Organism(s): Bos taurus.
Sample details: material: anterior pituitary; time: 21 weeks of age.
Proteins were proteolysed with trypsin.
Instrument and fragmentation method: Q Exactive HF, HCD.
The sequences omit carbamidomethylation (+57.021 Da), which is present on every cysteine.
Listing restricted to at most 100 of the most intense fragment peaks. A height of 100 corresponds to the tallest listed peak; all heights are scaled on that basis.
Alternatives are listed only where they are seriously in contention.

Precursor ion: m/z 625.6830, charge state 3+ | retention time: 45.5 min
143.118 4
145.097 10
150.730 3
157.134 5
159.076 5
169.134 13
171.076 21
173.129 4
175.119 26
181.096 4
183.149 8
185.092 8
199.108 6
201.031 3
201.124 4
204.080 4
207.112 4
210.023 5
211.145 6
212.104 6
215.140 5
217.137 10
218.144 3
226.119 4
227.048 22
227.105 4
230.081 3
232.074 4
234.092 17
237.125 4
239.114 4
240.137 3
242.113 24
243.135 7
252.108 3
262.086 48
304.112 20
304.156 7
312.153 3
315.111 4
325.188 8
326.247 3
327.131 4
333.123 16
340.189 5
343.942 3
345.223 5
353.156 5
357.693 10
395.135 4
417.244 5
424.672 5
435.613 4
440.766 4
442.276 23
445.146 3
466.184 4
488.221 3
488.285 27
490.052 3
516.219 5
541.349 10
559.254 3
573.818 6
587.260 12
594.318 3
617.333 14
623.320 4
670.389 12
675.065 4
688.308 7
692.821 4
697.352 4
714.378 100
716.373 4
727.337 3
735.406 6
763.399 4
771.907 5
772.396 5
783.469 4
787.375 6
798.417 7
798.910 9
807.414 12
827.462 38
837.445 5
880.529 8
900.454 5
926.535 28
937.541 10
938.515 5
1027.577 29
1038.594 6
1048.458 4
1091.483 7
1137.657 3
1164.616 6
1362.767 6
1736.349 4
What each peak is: 175.119 (y1), 185.092 (b2), 345.223 (y3), 440.766 (y8++), 442.276 (y4), 541.349 (y5), 594.318 (b12-H2O++), 670.389 (y6), 783.469 (y7), 837.445 (b8), 880.529 (y8), 937.541 (y9), 1038.594 (y10), 1137.657 (y11), 1362.767 (y13)
Proposed sequence: PSAEKPQVTGPIEVPVAR
Assignment confidence: 90%
Could also be: none close
Error: +0.5 ppm; Matched intensity: 15%; Backbone bonds with an ion: 12 of 17; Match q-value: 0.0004; Protein: Cysteine-rich protein 2 (CRIP2, Q0VFX8); Residues: 80-97